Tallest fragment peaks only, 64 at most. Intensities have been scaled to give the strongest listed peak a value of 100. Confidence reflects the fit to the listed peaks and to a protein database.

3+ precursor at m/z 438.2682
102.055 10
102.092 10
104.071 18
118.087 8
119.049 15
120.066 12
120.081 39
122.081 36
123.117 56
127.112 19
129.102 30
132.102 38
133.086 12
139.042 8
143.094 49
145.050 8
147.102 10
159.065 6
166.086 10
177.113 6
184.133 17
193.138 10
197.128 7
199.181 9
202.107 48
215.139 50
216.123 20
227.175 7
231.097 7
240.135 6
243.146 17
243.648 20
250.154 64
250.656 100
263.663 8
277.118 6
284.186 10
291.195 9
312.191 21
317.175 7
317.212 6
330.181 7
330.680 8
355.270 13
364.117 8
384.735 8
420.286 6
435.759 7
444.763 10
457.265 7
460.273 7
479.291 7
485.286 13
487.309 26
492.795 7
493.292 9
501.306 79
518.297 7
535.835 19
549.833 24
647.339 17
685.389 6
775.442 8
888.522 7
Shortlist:
#1 KEFLEKLLPPV: 99%
Calculated mass: 1311.7802 Da
Bond coverage: 7 of 10
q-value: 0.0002
Species: Homo sapiens
Assigned peaks: 102.055: immonium E | 118.087: y1 | 120.081: immonium F | 197.128: y2-H2O | 215.139: y2 | 240.135: b2-H2O | 312.191: y3 | 355.270: int(KLL) | 435.759: b7-H2O++ | 444.763: b7++ | 492.795: b8-NH3++ | 501.306: b8++ | 518.297: b4 | 549.833: b9++ | 647.339: b5 | 775.442: b6 | 888.522: b7

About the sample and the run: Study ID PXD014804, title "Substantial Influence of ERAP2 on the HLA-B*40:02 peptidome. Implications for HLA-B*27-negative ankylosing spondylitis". Sample species: Homo sapiens. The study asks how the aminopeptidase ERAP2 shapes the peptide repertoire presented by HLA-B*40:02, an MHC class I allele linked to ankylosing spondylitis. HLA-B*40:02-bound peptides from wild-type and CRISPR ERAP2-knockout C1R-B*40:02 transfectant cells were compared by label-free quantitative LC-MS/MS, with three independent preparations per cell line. Sample details: strain: HMy2.C1R transfected with HLA-B*40:02; material: B lymphoblastoid cells; extract: HLA class I-bound peptides (W6/32 immunoaffinity, acid elution). No protease digestion was performed before the peptides were measured. Acquisition: HCD on Q Exactive.